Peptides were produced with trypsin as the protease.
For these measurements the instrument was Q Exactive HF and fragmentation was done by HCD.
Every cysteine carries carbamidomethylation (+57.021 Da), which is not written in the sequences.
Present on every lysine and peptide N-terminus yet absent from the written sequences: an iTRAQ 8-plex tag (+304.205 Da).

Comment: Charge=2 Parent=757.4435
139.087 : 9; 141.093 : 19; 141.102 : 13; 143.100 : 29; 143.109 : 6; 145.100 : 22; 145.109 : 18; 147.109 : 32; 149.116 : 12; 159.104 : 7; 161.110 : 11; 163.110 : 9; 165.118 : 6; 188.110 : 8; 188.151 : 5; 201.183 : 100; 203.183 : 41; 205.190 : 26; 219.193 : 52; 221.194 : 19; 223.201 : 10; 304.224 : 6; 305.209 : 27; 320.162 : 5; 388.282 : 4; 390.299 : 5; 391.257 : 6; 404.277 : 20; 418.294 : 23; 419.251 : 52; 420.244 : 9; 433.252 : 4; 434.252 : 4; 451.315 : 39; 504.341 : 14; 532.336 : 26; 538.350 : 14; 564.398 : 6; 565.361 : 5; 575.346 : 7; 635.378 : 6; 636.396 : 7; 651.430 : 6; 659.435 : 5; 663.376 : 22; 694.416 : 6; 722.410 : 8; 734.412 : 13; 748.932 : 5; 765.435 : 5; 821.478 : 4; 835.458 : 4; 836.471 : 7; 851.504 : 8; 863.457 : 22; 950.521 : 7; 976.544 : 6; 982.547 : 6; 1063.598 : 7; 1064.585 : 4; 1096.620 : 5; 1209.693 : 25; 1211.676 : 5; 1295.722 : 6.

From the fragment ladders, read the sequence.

With m/z 757.4435 and charge 2+, the precursor has a neutral mass of 1512.872 Da.

In the y series, reading runs from the C-terminus and begins at water plus a proton (19.018):
y1 451.315: +432.297 = K(+304.21)
y2 538.350: +87.035 = S
y3 651.430: +113.080 = L/I
y5 851.504: +200.074 = a gap that could be A + E
y6 982.547: +131.043 = M
Intact peptide (MH+) less the final y ion: 531.33 = a gap that could be A + R, or L/I + N, or Q + V, after taking off the terminal +304.21

Reading the b ions from the N-terminus, with a proton (1.007) as the start:
b1 419.251: +418.244 = N with the terminal +304.21
b2 532.336: +113.085 = L/I
b3 663.376: +131.040 = M
b4 734.412: +71.036 = A
b5 863.457: +129.045 = E
b6 976.544: +113.087 = L/I
MH+ - H2O - last b ion: 519.33 = a gap that could be K(+304.21) + S

The match is the peptide NLMAELSK. Its calculated mass is 1512.880 Da. The masses do not tell L from I, so that choice is not read from the ladders.

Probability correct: 99%
Explained peaks: 305.209 (intact tag), 391.257 (a1), 419.251 (b1), 451.315 (y1), 504.341 (a2), 532.336 (b2), 538.350 (y2), 635.378 (a3), 651.430 (y3), 663.376 (b3), 734.412 (b4), 748.932 (parent-NH3^2), 835.458 (a5), 851.504 (y5), 863.457 (b5), 976.544 (b6), 982.547 (y6)